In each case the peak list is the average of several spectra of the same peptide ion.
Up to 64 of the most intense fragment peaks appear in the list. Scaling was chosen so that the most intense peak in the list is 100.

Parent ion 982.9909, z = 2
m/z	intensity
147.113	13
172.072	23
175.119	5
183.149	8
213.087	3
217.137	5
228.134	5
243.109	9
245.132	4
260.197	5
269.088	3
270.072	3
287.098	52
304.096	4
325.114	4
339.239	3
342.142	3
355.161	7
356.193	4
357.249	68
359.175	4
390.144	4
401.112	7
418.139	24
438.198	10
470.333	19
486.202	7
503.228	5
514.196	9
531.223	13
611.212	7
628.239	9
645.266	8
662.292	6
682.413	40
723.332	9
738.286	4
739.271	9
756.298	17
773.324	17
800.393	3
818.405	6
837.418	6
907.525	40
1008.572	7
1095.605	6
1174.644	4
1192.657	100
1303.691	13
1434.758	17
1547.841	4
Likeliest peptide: NGDMLNQPSTPQPDIPLK
ID confidence: 99%
Formula: C84H137N23O29S | Calculated monoisotopic mass: 1963.9673 Da | Intensity explained: 88% | Bond coverage: 14 of 17 | Stretches of unproven order: N1-G2, P11-Q12, P13-D14
Fragment matches: 147.11 = y1 | 172.07 = b2 | 213.09 = int(PD) | 217.14 = int(ML-CO) | 228.13 = int(LN) | 243.11 = int(NQ) | 245.13 = int(ML) | 260.20 = y2 | 269.09 = b3-H2O | 270.07 = b3-NH3 | 287.10 = b3 | 304.10 = int(GDM) | 339.24 = y3-H2O | 356.19 = int(LNQ) | 357.25 = y3 | 359.18 = int(MLN) | 390.14 = a4 | 401.11 = b4-NH3 | 418.14 = b4 | 438.20 = int(PQPD) | 470.33 = y4 | 503.23 = a5 | 514.20 = b5-NH3 | 531.22 = b5 | 628.24 = b6-NH3 | 645.27 = b6 | 682.41 = y6 | 756.30 = b7-NH3 | 773.32 = b7 | 907.53 = y8 | 1008.57 = y9 | 1095.61 = y10 | 1174.64 = y11-H2O | 1192.66 = y11 | 1303.69 = y12-NH3 | 1434.76 = y13 | 1547.84 = y14

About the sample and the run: Sample species: Escherichia coli. Fragmentation technique: HCD.